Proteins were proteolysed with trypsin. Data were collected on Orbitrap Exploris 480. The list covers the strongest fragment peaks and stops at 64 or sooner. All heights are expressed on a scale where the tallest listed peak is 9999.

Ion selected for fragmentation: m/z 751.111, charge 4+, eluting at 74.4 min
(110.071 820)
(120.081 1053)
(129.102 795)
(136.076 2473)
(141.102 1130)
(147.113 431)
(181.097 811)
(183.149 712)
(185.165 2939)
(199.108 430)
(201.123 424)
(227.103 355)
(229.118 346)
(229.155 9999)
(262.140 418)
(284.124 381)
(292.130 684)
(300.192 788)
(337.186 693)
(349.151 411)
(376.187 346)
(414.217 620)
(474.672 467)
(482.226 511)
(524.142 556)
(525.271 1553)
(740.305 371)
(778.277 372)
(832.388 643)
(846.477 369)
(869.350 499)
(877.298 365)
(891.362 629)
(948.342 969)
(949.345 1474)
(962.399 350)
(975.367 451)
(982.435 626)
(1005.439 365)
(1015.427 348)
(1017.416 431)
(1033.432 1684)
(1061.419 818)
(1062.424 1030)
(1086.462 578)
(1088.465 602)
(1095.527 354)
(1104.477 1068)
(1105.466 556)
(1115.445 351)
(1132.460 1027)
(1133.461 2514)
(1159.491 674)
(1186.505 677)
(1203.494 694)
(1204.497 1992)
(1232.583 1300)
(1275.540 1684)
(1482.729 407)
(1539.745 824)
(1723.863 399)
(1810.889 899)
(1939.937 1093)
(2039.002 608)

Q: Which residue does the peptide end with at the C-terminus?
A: Lysine (K)

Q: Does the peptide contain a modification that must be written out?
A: No, there is none to report.

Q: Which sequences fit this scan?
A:
1. YQGVTPEGMVESALGHIHLLEEEGYDK, near certain, 99%

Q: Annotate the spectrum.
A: 147.113 y1, 262.140 y2, 482.226 y4, 740.305 y6, 869.350 y7, 982.435 y8, 1095.527 y9, 1232.583 y10, 1482.729 y12, 1539.745 y13, 1723.863 y15, 1810.889 y16, 1939.937 y17, 2039.002 y18, 292.130 b2, 349.151 b3, 832.388 b8, 129.102 y1-H2O, 284.124 internal PEG, 110.071 Imm-H, 136.076 Imm-Y